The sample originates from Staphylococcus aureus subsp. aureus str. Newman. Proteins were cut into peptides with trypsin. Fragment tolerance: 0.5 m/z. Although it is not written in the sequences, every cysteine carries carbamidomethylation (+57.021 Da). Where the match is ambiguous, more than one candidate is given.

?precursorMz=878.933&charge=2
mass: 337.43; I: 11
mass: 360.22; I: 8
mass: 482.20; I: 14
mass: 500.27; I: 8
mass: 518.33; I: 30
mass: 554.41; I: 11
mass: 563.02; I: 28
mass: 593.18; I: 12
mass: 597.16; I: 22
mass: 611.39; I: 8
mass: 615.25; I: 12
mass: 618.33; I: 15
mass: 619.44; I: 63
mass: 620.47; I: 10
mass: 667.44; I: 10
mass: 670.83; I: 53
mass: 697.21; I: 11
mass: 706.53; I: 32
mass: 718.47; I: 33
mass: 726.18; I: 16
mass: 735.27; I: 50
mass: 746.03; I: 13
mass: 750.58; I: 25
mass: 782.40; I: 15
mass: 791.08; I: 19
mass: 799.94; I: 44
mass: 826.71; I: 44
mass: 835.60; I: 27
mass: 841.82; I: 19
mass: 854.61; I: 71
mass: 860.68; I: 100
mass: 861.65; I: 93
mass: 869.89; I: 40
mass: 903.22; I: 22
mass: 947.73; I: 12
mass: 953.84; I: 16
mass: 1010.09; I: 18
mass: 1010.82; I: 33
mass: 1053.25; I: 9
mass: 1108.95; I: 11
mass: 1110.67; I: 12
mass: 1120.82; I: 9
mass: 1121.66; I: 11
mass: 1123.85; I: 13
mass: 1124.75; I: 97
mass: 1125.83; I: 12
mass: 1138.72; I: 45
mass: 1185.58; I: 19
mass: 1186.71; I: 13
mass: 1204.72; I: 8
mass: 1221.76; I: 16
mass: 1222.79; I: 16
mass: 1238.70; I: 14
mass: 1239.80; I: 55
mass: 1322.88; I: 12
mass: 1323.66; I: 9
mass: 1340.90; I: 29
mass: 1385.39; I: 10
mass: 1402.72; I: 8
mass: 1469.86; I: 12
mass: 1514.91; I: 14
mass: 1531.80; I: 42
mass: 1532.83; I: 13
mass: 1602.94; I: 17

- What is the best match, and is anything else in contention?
  * SAEETDNGVK(+8)VTYEAK(+8) [confident, 99%]

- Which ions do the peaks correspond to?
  [(1124.75, "y10+"), (854.61, "y7+"), (619.44, "y5+"), (1239.80, "y11+"), (670.83, "y12++"), (1138.72, "b11+"), (799.94, "y14++"), (826.71, "y15-H2O++"), (1531.80, "b14+"), (869.89, "parent-H2O++"), (718.47, "y6+"), (1010.82, "y9+"), (518.33, "b5+ or y4+"), (1340.90, "y12+"), (563.02, "y10++"), (835.60, "y15++"), (1602.94, "b15+"), (1221.76, "y11-H2O+ or b12-H2O+"), (1532.83, "b14+ iso1"), (1322.88, "y12-H2O+"), (1110.67, "a11+"), (1125.83, "y10+ iso1"), (615.25, "b6-H2O+"), (1469.86, "y13+"), (1121.66, "b11-NH3+"), (620.47, "y5+ iso1"), (1402.72, "b13+"), (500.27, "b5-H2O+")]

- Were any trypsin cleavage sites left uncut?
  None present.